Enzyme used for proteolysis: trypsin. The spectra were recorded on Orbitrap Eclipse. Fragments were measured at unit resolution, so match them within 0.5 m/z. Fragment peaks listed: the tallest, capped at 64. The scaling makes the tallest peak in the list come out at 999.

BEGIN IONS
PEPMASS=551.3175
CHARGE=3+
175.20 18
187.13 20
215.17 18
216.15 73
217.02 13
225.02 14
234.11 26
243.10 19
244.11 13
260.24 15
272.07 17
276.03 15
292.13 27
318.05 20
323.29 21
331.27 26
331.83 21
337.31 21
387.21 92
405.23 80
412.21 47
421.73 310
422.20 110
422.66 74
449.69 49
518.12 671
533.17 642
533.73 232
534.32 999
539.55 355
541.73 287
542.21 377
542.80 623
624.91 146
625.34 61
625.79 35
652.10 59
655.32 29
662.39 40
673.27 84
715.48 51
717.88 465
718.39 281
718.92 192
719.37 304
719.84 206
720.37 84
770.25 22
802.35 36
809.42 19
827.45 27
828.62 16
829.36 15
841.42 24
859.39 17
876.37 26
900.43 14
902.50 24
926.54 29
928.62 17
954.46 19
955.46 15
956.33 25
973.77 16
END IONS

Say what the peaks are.
y3 +DPR at 387.21 | b2 +DA at 187.13 | b8 at 841.42 | b10²⁺ +IL at 534.32

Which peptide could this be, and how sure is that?
DAQDLIGKILVVDPR 0.98